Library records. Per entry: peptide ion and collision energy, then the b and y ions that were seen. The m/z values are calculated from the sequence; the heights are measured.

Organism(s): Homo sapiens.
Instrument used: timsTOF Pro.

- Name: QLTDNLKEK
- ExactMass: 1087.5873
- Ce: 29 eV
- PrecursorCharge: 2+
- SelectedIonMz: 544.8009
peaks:
404.250 34 = y3
517.334 88 = y4
572.267 100 = b5
631.377 59 = y5
685.352 78 = b6
746.404 21 = y6
847.452 45 = y7
960.536 69 = y8

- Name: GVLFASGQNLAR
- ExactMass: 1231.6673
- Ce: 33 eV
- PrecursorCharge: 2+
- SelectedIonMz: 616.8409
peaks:
270.181 56 = b3
359.240 22 = y3
417.250 33 = b4
473.283 37 = y4
601.342 41 = y5
658.363 42 = y6
745.395 80 = y7
816.432 94 = y8
963.501 100 = y9
1058.563 31 = b11
1076.585 23 = y10

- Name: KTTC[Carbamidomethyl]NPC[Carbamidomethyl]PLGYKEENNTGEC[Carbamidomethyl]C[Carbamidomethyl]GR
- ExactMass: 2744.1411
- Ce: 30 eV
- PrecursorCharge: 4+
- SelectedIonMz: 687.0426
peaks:
351.666 57 = b6++
491.228 47 = b4
552.202 81 = y4
565.260 29 = b10++
605.271 12 = b5
681.244 34 = y5
702.324 61 = b6
727.293 100 = y12++
738.266 64 = y6
839.313 40 = y7
862.355 60 = b7
942.404 79 = y16++
953.925 62 = b16++
1196.442 30 = y10

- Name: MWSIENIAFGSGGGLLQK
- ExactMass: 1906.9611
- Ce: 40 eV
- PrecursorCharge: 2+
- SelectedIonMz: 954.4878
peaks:
275.171 16 = y2
318.127 38 = b2
388.255 7 = y3
405.159 32 = b3
501.340 24 = y4
518.243 30 = b4
558.361 41 = y5
615.382 32 = y6
647.286 29 = b5
672.404 16 = y7
759.436 8 = y8
761.329 7 = b6
816.457 71 = y9
874.413 46 = b7
945.450 28 = b8
963.526 32 = y10
1034.563 100 = y11
1092.518 18 = b9
1147.647 40 = y12
1149.540 25 = b10
1236.572 25 = b11
1261.690 23 = y13
1390.733 26 = y14
1503.817 7 = y15
1590.849 7 = y16

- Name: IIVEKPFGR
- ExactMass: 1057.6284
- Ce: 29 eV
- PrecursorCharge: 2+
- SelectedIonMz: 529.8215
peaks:
326.244 100 = b3
476.262 99 = y4
583.381 67 = b5
604.357 29 = y5
733.399 74 = y6
832.468 90 = y7
945.552 59 = y8

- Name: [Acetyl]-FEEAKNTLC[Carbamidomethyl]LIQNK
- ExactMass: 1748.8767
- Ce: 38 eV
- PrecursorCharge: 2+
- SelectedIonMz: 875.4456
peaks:
389.214 100 = y3
502.298 77 = y4
647.304 15 = b5
761.346 15 = b6
862.394 15 = b7
975.478 75 = b8
989.545 80 = y8
1103.588 72 = y9
1361.677 17 = b11
1489.736 15 = b12

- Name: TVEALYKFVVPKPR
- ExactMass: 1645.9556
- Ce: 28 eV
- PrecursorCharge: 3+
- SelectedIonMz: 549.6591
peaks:
485.813 100 = y8++
497.319 66 = y4
596.388 53 = y5
677.350 56 = b6
695.456 71 = y6
773.461 100 = y13++
842.525 34 = y7
1133.683 51 = y9

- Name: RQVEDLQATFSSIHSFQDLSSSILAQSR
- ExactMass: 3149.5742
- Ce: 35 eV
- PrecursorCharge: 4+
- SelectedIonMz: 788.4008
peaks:
262.151 21 = y2
384.235 24 = b3
390.210 20 = y3
435.227 53 = b7++
461.247 64 = y4
470.746 12 = b8++
513.278 24 = b4
521.270 14 = b9++
574.331 100 = y5
628.305 26 = b5
638.320 25 = b11++
687.415 30 = y6
741.389 9 = b6
774.447 28 = y7
850.424 28 = b15++
861.479 11 = y8
869.448 9 = b7
923.958 14 = b16++
940.485 11 = b8
948.511 19 = y9
981.998 24 = y18++
987.987 14 = b17++
1041.532 10 = b9
1045.500 18 = b18++
1055.532 20 = y19++
1102.043 34 = b19++
1106.056 36 = y20++
1176.622 4 = y11
1188.601 5 = b10
1189.075 26 = b21++
1205.604 13 = y22++
1232.591 27 = b22++
1289.133 24 = b23++
1475.749 10 = b13